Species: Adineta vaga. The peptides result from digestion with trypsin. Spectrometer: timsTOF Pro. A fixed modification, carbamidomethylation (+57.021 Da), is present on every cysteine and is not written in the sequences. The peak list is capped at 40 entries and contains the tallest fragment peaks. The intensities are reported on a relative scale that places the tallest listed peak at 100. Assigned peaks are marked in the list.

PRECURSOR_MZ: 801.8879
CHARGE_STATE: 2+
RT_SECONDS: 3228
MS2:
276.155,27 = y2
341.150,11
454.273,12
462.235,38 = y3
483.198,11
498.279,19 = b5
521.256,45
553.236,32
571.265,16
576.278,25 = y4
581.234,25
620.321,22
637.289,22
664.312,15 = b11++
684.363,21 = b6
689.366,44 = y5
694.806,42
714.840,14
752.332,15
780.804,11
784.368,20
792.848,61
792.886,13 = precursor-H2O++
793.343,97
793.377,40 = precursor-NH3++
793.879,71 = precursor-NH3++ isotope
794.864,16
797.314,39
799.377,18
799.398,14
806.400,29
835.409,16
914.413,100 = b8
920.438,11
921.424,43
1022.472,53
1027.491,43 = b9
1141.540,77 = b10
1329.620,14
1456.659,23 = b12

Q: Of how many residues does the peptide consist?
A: 13 residues.

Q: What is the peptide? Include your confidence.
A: RGGINWDDINWEK [99%]

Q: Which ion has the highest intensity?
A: The peak at m/z 914.413 is b8: the first 8 residues (RGGINWDD), charge 1+.

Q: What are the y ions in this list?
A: y2, y3, y4 and y5.